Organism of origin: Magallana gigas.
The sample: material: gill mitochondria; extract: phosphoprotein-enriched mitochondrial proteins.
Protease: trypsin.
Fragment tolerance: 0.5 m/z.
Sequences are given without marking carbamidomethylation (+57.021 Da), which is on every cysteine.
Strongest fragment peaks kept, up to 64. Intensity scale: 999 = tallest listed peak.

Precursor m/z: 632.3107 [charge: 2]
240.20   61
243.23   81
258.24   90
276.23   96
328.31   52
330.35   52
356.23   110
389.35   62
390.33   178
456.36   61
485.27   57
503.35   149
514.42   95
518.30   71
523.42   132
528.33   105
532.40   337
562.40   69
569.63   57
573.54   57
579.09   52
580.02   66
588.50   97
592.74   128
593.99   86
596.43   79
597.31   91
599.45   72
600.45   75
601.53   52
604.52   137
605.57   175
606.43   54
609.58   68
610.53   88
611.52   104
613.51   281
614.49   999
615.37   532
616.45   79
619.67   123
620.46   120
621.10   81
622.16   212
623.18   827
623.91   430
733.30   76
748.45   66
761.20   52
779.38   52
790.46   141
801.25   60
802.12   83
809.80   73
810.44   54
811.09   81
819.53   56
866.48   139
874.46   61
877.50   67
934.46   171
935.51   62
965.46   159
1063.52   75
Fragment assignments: 258.24: y2-H2O; 276.23: y2; 330.35: b3; 390.33: y3; 456.36: b5-H2O; 485.27: y4-H2O; 503.35: y4; 523.42: y10-H2O++; 532.40: y10++; 623.18: parent-H2O++; 790.46: y7; 874.46: b9; 877.50: y8; 934.46: y9; 935.51: y9 13C; 1063.52: y10
Proposed sequence: SIEGSGTEINTR, probability 0.99
PTMs: none
Molecular formula: C50H86N16O22
Bond coverage: 7 of 11
Precursor neutral mass: 1262.607 Da
Order taken from the database: S1-I2, G6-E8, T11-R12